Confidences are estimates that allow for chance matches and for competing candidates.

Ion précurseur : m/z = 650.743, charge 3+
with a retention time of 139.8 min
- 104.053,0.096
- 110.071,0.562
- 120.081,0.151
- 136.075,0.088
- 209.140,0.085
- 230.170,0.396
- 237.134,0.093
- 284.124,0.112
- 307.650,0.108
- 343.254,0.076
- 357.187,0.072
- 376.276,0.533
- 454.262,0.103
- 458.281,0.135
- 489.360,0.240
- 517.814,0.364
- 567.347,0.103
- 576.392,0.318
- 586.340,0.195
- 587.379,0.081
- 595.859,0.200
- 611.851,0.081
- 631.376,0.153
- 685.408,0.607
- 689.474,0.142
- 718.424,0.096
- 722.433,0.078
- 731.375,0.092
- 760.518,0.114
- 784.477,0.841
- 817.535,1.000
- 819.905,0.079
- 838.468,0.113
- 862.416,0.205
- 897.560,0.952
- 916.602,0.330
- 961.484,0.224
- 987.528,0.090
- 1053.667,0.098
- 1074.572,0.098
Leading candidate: [TMT6plex]-LDQVVIHVGALSLK[TMT6plex] - confident, 99%
Chemical formula: C84[13C]8H158N20[15N]2O23; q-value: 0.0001; Observed mass: 1949.207 Da; Order not fixed by the main ion series: none
Annotated peaks:
Imm-H 110.071
internal HV-CO 209.140
intact tag 230.170
internal HV 237.134
b1 343.254
y1 376.276
b2 458.281
y2 489.360
b7++ 517.814
b8++ 567.347
y3 576.392
b3 586.340
b9++ 595.859
b10++ 631.376
b4 685.408
y4 689.474
b12-H2O++ 722.433
y5 760.518
b5 784.477
y6 817.535
b6 897.560
y7 916.602
y8 1053.667

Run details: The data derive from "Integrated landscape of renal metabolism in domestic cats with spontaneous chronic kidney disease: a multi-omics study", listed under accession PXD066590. Organism of origin: Felis catus. The proteins underwent trypsin digestion. The mass spectrometer was Orbitrap Fusion Lumos.